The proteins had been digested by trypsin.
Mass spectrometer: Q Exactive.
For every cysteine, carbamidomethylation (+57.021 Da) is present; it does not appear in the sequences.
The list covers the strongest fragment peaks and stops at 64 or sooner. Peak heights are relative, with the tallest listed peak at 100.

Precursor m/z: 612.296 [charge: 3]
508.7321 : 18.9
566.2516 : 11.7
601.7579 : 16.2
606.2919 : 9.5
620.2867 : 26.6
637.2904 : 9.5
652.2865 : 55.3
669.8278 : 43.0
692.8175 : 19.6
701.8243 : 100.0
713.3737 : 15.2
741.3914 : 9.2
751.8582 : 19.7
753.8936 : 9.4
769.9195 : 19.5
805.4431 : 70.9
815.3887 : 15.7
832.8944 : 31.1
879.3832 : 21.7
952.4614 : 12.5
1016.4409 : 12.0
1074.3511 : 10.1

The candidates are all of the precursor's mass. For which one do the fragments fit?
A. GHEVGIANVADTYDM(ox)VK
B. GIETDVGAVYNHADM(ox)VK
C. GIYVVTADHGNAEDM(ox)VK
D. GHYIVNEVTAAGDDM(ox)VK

The answer is C, GIYVVTADHGNAEDM(ox)VK. b and y ions that find a matching peak: 0 for A, 1 for B, 9 for C and 0 for D.

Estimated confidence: confident
Annotated peaks:
| m/z | ion |
|---|---|
| 701.8243 | y13(2+) |
| 652.2865 | y12(2+) |
| 832.8944 | y15(2+) |
| 620.2867 | y12-CH4SO(2+) |
| 879.3832 | y8 |
| 692.8175 | y13-H2O(2+) |
| 508.7321 | y9(2+) |
| 601.7579 | y11(2+) |
| 1016.4409 | y9 |
| 566.2516 | y10(2+) |
| 637.2904 | y5 |
| 606.2919 | precursor-H2O(3+) |